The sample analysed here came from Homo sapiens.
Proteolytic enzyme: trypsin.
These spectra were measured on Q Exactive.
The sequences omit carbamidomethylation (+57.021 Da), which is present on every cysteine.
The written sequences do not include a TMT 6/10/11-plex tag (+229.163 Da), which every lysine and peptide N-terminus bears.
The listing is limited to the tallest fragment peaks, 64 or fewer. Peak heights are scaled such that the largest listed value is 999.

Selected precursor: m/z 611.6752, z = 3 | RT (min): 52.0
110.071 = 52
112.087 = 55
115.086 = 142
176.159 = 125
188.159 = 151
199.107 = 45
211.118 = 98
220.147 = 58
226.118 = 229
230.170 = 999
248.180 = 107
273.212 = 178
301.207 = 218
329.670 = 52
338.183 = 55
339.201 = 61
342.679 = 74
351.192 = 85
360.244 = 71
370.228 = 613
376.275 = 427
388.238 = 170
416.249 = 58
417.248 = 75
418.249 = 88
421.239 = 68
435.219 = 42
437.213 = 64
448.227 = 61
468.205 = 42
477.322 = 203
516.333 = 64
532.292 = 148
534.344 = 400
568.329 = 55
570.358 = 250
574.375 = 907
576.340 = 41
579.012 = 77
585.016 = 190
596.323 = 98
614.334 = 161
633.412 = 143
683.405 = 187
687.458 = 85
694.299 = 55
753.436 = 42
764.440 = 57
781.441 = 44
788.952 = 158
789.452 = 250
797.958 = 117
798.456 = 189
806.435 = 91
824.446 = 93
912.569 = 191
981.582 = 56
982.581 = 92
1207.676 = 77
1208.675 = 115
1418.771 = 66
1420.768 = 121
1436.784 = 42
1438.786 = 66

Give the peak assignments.
376.275 -> y1 +K, 477.322 -> y2 +T, 574.375 -> y3 +P, 687.458 -> y4 +I, 912.569 -> y6 +PQ, 570.358 -> y8++ +AR, 683.405 -> y10++ +PE, 301.207 -> b1 +A, 468.205 -> b2 +S[+79.9663], 694.299 -> b4 +PE, 370.228 -> b2-H3PO4, 596.323 -> b4-H3PO4, 273.212 -> a1, 579.012 -> prec-H3PO4+++, 339.201 -> internal-PQI, 112.087 -> imm R-NH3, 230.170 -> intact tag

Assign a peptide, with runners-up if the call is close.
AS[+79.9663]PEARPQIPTK (very strong, 99%)

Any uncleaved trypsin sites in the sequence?
No.

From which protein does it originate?
MICAL-like protein 1 (MICALL1, Q8N3F8), residues 272 to 283.

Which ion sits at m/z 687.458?
The peak at m/z 687.458 is the ion y4, which here means the last 4 residues (IPTK), charge 1+.